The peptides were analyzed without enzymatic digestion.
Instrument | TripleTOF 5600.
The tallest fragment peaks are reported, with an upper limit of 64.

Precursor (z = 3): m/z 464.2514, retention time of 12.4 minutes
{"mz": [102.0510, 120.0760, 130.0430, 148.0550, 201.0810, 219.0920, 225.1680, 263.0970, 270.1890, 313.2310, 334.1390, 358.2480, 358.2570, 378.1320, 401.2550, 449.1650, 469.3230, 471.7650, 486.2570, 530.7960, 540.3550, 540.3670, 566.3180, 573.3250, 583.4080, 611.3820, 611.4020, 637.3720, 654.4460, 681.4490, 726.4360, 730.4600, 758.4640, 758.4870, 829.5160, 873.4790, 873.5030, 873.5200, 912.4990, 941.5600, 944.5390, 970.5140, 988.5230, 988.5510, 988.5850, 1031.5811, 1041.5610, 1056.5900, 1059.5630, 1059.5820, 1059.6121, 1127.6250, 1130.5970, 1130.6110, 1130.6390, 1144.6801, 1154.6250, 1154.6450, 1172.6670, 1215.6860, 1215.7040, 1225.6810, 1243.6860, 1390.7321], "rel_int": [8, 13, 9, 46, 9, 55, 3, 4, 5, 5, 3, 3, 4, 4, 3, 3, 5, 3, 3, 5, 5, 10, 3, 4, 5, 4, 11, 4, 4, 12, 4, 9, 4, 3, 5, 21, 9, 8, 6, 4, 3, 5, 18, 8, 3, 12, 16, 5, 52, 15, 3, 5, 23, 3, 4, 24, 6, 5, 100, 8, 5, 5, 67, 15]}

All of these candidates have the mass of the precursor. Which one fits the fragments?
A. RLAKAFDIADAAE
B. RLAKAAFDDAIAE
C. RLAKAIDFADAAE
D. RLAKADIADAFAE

Option B: RLAKAAFDDAIAE.

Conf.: confident, 99%
Marked peaks:
y1: 148.06
y2: 219.09
b2: 270.19
b4: 469.32
b5: 540.37
b6: 611.40
b7: 758.46
b8: 873.50
b9: 988.52
b10: 1059.56
b11: 1172.67
b12: 1243.69
y2-H2O: 201.08
b9-H2O: 970.51
b9-NH3 2+: 486.26
b10-H2O: 1041.56
b11-H2O: 1154.63
b12-H2O: 1225.68
a3: 313.23
a6: 583.41
a12: 1215.69
precursor: 1390.73
internal AFD: 334.14
internal FDD: 378.13
internal AFDD: 449.17